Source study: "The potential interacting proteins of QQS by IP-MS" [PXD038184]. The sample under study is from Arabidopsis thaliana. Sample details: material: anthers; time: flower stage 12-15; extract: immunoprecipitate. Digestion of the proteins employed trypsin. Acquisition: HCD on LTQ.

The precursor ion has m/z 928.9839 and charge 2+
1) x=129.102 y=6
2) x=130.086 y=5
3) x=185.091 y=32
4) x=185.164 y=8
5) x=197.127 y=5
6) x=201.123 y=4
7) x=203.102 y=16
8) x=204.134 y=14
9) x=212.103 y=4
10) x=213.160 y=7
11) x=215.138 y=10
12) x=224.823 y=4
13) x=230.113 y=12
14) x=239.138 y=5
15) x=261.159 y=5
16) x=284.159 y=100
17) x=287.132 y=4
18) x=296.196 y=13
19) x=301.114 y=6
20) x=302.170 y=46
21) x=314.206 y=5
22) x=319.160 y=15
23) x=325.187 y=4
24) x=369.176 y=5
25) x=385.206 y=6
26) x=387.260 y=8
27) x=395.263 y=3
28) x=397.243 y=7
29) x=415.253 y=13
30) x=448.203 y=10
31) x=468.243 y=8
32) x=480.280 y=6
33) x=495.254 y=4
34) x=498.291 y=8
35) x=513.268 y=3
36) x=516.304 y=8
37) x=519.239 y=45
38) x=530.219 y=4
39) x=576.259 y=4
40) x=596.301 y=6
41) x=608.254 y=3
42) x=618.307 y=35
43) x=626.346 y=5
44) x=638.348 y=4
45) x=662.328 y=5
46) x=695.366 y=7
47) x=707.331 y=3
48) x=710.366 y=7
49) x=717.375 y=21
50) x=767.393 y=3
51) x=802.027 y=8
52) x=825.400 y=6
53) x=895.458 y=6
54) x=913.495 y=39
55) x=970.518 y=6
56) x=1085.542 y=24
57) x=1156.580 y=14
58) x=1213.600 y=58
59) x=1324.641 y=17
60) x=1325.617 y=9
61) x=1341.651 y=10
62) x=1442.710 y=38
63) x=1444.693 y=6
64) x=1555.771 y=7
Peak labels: 129.102 (y1-H2O), 130.086 (y1-NH3), 185.091 (b2-H2O), 185.164 (VI-CO internal), 197.127 (PV internal), 201.123 (TV internal), 203.102 (b2), 204.134 (y2), 212.103 (TQ-H2O internal), 213.160 (VI internal), 215.138 (IT internal), 230.113 (TQ internal), 284.159 (b3-H2O), 287.132 (TQG internal), 296.196 (PVV internal), 301.114 (GAD[Carbamidomethyl] internal), 302.170 (b3), 314.206 (TVI internal), 319.160 (y3), 369.176 (D[Carbamidomethyl]PV internal), 387.260 (a4), 395.263 (PVVV internal), 397.243 (b4-H2O), 415.253 (b4), 448.203 (y4), 468.243 (D[Carbamidomethyl]PVV internal), 498.291 (b5-H2O), 516.304 (b5), 519.239 (y5), 618.307 (y6), 626.346 (b6-H2O), 662.328 (y13-H2O++), 717.375 (y7), 913.495 (y9), 1085.542 (y10), 1156.580 (y11), 1213.600 (y12), 1324.641 (y13-NH3), 1341.651 (y13), 1442.710 (y14)
Peptide call: TTVITQGAD[Carbamidomethyl]PVVVAEDGK
Match probability: 75%
Next best: anything else - 25%